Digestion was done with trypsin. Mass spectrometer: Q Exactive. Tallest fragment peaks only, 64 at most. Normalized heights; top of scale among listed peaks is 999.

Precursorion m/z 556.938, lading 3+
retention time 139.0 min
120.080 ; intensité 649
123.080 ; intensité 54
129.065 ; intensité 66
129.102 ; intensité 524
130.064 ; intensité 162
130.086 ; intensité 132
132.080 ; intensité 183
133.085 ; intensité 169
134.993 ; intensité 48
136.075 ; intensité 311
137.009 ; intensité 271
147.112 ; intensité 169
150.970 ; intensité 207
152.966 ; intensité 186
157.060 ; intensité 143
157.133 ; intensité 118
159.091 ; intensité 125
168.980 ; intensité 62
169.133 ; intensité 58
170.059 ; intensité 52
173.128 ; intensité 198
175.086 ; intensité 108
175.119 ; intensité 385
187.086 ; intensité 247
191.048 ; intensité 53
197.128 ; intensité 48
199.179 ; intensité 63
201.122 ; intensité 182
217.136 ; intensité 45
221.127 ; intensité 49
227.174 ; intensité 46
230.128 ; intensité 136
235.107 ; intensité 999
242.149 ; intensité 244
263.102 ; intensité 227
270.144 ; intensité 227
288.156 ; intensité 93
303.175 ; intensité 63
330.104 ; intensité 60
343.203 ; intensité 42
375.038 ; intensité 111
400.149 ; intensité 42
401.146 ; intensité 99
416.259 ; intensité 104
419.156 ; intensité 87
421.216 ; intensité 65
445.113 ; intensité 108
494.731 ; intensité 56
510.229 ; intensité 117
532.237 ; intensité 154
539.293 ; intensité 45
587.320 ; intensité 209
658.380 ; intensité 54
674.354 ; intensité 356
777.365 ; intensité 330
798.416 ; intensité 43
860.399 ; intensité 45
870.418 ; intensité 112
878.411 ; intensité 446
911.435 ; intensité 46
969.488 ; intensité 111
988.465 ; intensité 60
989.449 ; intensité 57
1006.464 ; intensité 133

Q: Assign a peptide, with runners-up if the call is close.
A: DFSSIIQTCSGNIQR - high, 99%

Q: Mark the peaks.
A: 175.12 is y1 +R | 303.18 is y2 +Q | 416.26 is y3 +I | 587.32 is y5 +GN | 674.35 is y6 +S | 777.37 is y7 +C | 878.41 is y8 +T | 1006.46 is y9 +Q | 263.10 is b2 +DF | 860.40 is y8-H2O | 988.47 is y9-H2O | 989.45 is y9-NH3 | 494.73 is y9-H2O 2+ | 419.16 is b4-H2O | 532.24 is b5-H2O | 235.11 is a2 | 173.13 is int. SI-CO | 191.05 is int. CS | 199.18 is int. II-CO | 201.12 is int. SI | 227.17 is int. II | 242.15 is int. IQ | 270.14 is int. SSI-H2O | 288.16 is int. SSI | 120.08 is immonium F